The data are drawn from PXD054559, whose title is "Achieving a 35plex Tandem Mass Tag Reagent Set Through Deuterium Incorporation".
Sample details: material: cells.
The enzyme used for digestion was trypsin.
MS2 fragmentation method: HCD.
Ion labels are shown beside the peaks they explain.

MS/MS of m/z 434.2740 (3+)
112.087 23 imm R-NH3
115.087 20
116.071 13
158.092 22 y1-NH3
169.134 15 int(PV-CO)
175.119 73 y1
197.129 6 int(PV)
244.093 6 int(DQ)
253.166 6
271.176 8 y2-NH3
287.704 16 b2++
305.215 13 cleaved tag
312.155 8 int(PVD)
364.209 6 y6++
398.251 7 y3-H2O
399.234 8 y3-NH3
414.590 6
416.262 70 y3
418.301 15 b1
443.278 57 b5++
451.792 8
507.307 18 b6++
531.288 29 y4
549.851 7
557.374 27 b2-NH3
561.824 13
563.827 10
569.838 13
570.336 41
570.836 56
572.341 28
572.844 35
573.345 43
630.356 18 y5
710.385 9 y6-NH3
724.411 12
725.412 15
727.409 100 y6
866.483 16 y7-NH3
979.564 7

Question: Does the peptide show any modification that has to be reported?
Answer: Modified: yes (a TMTpro tag on the N-terminus).

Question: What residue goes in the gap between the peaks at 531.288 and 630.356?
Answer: The gap amounts to 99.068; the matching residue is valine (V) at residue mass 99.068.

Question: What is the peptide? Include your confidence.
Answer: [+304.2071]-LRPVDQLR - 99%